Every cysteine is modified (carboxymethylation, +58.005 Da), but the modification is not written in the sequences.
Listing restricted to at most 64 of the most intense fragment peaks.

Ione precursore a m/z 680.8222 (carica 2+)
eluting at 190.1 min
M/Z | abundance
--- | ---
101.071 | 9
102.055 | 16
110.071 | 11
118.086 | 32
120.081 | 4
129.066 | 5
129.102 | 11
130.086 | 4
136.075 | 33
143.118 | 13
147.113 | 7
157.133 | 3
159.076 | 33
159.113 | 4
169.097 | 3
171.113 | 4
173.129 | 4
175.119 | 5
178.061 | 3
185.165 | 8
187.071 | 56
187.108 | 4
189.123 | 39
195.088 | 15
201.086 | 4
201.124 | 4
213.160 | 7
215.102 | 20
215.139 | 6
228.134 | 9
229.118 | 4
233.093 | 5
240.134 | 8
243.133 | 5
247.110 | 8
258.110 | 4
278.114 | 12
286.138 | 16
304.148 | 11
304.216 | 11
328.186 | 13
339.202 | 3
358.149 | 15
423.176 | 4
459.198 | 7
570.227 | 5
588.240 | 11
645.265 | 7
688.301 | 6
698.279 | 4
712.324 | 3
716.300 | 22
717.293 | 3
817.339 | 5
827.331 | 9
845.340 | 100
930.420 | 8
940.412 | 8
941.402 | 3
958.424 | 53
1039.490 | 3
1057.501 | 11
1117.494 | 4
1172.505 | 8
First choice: GHYTEGAELVDAV
Probability correct: 99%
PTMs: none
Formula: C59H89N15O22
Error: -0.6 ppm
Intensity explained: 81%
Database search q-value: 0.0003
Observed mass: 1359.630 Da
Residues the ladder does not order: G1-H2
Marked peaks: {"845.340": "b8", "187.071": "internal-EG", "958.424": "b9", "189.123": "y2", "159.076": "internal-EG-CO", "136.075": "imm. Y", "118.086": "y1", "716.300": "b7", "215.102": "internal-VD", "102.055": "imm. E", "286.138": "y3-H2O", "358.149": "b3", "195.088": "b2", "328.186": "internal-LVD", "110.071": "imm. H", "588.240": "b5", "1057.501": "b10", "304.148": "y3", "827.331": "b8-H2O", "101.071": "internal-GA-CO", "1172.505": "b11", "185.165": "internal-LV-CO", "940.412": "b9-H2O", "459.198": "b4", "645.265": "b6", "213.160": "internal-LV", "688.301": "a7", "215.139": "internal-EL-CO", "129.066": "internal-GA", "570.227": "b5-H2O", "243.133": "internal-EL", "171.113": "y2-H2O", "698.279": "b7-H2O", "201.086": "internal-AE", "423.176": "b8 2+", "187.108": "internal-VD-CO", "258.110": "internal-EGA", "1039.490": "b10-H2O"}

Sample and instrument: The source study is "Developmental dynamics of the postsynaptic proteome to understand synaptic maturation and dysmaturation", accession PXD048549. The study's record names Callithrix jacchus and Mus musculus. The digesting enzyme was trypsin. How were the spectra acquired? On Q Exactive HF-X, using HCD.